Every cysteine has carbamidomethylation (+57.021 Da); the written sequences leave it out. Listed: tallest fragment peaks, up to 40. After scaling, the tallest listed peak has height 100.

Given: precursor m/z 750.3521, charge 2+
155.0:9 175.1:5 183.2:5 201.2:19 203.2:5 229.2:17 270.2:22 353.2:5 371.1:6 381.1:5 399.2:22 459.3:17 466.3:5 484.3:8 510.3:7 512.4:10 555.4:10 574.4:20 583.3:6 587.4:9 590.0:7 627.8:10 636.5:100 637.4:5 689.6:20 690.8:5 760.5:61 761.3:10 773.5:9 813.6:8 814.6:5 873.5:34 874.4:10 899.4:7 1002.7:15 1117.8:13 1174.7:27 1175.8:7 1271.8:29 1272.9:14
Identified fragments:
- y(1), 175.1
- y(4), 459.3
- y(5), 574.4
- y(6), 689.6
- y(7), 760.5
- y(7) 2+, 381.1
- y(8), 873.5
- y(9), 1002.7
- y(10), 1117.8
- y(11), 1174.7
- y(12), 1271.8
- y(12) 2+, 636.5
- b(2), 229.2
- a(2), 201.2
- y(7) M+1, 761.3
- y(8) M+1, 874.4
- y(11) M+1, 1175.8
- y(12) M+1, 1272.9
Rank 1: VEPGDELADDGNLR
Probability correct: 0.99
Chemical formula: C61H98N18O26
Monoisotopic mass: 1498.6900 Da
Error: -0.2 ppm
Share of listed intensity explained: 70%
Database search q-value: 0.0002
From protein: DNA-directed RNA polymerase subunit beta' (rpoC, Q9RVW0)
Position in protein: 432-445
Residues the ladder does not order: V1-E2, G11-L13

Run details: Protein digestion was performed with trypsin. The experiment used HCD for fragmentation. Expect fragment mass errors of up to 0.5 m/z.